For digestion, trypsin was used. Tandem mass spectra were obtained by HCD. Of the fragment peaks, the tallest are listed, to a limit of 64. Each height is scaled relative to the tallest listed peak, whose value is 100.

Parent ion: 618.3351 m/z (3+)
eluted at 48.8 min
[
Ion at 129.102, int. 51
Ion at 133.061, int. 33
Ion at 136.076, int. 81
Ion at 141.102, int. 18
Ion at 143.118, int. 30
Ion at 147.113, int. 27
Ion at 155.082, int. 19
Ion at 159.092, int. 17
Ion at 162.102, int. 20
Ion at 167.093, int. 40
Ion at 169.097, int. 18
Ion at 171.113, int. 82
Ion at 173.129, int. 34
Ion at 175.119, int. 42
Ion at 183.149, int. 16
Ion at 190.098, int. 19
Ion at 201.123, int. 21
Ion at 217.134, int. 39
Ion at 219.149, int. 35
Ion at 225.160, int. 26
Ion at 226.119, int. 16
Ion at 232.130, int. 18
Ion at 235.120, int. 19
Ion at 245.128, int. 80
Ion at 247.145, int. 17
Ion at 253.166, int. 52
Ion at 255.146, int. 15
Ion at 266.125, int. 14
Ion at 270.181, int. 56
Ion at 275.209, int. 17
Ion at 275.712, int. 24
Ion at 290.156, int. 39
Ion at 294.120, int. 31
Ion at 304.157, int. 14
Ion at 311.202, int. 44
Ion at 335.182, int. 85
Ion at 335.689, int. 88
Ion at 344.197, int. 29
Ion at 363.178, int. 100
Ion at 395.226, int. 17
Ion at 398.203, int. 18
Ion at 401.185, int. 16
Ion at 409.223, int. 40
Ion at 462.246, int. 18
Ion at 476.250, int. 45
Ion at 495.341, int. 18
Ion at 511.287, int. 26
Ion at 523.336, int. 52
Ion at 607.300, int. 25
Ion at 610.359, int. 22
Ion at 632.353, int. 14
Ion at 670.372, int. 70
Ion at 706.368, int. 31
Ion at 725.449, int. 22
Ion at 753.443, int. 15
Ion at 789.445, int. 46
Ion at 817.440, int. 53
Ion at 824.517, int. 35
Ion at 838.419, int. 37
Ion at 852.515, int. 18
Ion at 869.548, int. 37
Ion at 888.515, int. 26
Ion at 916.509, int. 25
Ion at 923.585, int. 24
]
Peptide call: LRPGVM(ox)FVVPAGHPFVN, almost certain
Modified residues: oxidation on M6
Formula: C87H133N23O20S
Calculated mass: 1851.9818 Da
Explained intensity: 40%
Backbone bonds with an ion: 8 of 16
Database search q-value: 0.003
Peptide ends: one end was not made by the enzyme
Interpreted peaks:
133.061	y1
175.119	b3-H2O++
226.119	int. PAG
232.130	y2
253.166	b2-NH3
266.125	int. AGH
335.689	b6++
344.197	int. PFV
363.178	int. PAGH
401.185	int. PGVM(ox)
409.223	b7++
476.250	y4
495.341	a5
523.336	b5
607.300	int. PAGHPF
670.372	b6
753.443	b7-CH4SO
789.445	a7
817.440	b7
838.419	y8
852.515	b8-CH4SO
888.515	a8
916.509	b8